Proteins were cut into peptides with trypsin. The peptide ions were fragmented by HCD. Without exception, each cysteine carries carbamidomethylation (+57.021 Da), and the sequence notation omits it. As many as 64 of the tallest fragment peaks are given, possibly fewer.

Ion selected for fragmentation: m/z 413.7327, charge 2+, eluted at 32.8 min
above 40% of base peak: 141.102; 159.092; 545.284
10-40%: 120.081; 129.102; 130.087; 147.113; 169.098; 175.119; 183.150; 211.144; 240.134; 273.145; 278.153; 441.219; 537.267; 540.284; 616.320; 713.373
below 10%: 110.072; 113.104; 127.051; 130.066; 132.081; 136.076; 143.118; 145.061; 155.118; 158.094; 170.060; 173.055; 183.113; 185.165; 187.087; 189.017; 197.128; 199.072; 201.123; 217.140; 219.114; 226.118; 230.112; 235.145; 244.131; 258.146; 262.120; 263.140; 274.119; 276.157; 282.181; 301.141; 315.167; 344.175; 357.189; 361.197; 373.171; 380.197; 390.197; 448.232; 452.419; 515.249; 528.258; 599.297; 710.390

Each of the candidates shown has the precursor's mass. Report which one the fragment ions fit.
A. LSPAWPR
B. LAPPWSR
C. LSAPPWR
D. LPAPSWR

Best fit: D

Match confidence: 0.99
Matched peaks: 175.119 y_1+; 361.197 y_2+; 448.232 y_3+; 545.284 y_4+; 273.145 y_4++; 616.320 y_5+; 713.373 y_6+; 357.189 y_6++; 211.144 b_2+; 282.181 b_3+; 158.094 y_1-NH3+; 344.175 y_2-NH3+; 528.258 y_4-NH3+; 599.297 y_5-NH3+; 183.150 a_2+; 141.102 PA-CO internal; 169.098 PA internal; 274.119 SW internal; 159.092 immonium W